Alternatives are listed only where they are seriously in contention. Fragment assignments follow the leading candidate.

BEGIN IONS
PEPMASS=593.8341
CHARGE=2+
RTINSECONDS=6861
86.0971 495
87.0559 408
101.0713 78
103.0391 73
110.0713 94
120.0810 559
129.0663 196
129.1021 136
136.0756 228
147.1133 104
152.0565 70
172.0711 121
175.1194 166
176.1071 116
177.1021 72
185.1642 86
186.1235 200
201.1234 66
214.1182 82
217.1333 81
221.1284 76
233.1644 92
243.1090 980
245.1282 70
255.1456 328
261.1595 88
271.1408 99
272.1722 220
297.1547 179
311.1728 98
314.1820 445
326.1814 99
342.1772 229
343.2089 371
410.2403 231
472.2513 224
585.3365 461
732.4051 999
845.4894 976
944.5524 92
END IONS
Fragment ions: y1 +R at 175.1194; y2 +P at 272.1722; y3 +A at 343.2089; y4 +E at 472.2513; y5 +L at 585.3365; y6 +F at 732.4051; y7 +L at 845.4894; y8 +V at 944.5524; b2 +AG at 129.0663; b3 +N at 243.1090; b4 +V at 342.1772; y2-NH3 at 255.1456; y3-NH3 at 326.1814; a2 at 101.0713; a4 at 314.1820; internal GN at 172.0711; internal NV-CO at 186.1235; internal NV at 214.1182; internal LF-CO at 233.1644; internal LF at 261.1595; internal GNV at 271.1408; L/I immonium at 86.0971; N immonium at 87.0559; F immonium at 120.0810
Proposed sequence: AGNVLFLEAPR [high]
Monoisotopic mass: 1185.6506 Da
Precursor mass error: +2.6 ppm
Source protein: Carboxypeptidase (ctsa-2, Q94269)
Observed mass: 1185.654 Da
Order not fixed by the main ion series: A1-G2

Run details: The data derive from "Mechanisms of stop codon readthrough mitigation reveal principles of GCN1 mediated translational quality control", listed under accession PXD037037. The study's record names Caenorhabditis elegans and Homo sapiens. The digesting enzyme was trypsin. Setup: Q Exactive HF, HCD.